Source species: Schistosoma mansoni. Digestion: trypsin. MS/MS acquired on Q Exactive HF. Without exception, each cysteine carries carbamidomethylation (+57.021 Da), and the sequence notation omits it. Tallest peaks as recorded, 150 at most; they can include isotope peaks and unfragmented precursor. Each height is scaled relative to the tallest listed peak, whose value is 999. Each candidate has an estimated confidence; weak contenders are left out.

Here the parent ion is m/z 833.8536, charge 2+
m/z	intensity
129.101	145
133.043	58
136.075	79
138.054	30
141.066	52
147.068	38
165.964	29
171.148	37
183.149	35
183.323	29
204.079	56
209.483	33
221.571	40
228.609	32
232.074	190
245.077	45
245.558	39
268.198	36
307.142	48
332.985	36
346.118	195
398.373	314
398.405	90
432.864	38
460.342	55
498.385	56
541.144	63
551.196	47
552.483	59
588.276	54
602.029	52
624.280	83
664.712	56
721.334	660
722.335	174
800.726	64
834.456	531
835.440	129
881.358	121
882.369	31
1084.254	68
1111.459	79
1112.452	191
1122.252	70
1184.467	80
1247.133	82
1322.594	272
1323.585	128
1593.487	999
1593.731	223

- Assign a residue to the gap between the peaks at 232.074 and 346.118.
  The difference is 114.044, which corresponds to asparagine (N), residue mass 114.043.

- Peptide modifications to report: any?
  No, nothing to report.

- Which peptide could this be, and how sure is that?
  CANPITECPPGYCK
Chance of being right: 0.99

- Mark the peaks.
  y1-H2O 129.101
a1 133.043
imm(Y) 136.075
a2 204.079
b2 232.074
y2 307.142
b3 346.118
y5 624.280
y6 721.334
y6 M+1 722.335
y7 881.358
y7 M+1 882.369
y9 1111.459

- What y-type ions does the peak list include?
  y2, y5, y6, y7 and y9.